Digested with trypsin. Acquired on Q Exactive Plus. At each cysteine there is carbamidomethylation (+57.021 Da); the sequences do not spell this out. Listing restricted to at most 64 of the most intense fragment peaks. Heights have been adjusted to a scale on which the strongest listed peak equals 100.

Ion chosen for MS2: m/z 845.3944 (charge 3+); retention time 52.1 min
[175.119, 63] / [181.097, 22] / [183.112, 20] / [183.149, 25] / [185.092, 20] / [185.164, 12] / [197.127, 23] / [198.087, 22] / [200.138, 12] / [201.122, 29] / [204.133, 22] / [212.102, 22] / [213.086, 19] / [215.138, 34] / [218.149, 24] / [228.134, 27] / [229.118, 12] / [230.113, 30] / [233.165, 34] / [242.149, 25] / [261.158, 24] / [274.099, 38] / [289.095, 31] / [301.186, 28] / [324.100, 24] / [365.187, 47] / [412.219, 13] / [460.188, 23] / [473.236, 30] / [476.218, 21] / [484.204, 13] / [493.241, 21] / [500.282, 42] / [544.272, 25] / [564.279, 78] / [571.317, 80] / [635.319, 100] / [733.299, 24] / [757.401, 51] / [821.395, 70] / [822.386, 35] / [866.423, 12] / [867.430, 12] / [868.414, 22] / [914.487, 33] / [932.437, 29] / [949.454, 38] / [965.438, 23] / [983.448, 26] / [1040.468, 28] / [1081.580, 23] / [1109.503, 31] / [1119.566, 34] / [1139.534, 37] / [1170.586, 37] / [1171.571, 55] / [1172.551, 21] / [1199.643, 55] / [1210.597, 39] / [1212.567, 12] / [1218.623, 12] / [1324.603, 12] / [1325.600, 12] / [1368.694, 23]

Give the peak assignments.
200.138 -> y2-H2O | 201.122 -> y2-NH3 | 218.149 -> y2 | 228.134 -> int GVA | 274.099 -> b3 | 301.186 -> y3-CH4SO | 365.187 -> y3 | 460.188 -> b4 | 476.218 -> y4-NH3 | 493.241 -> y4 | 500.282 -> y5-CH4SO | 564.279 -> y5 | 571.317 -> y6-CH4SO | 635.319 -> y6 | 733.299 -> b6 | 757.401 -> y7-CH4SO | 821.395 -> y7 | 932.437 -> y8-NH3 | 949.454 -> y8 | 965.438 -> b8-H2O | 983.448 -> b8 | 1040.468 -> b9 | 1109.503 -> y9 | 1139.534 -> b10 | 1324.603 -> b13 | 1325.600 -> b13 isotope

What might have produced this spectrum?
SGEWCLIHGVAGGTCQWAAQM(ox)AK
How sure: 0.90

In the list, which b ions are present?
b3, b4, b6, b8, b9, b10 and b13.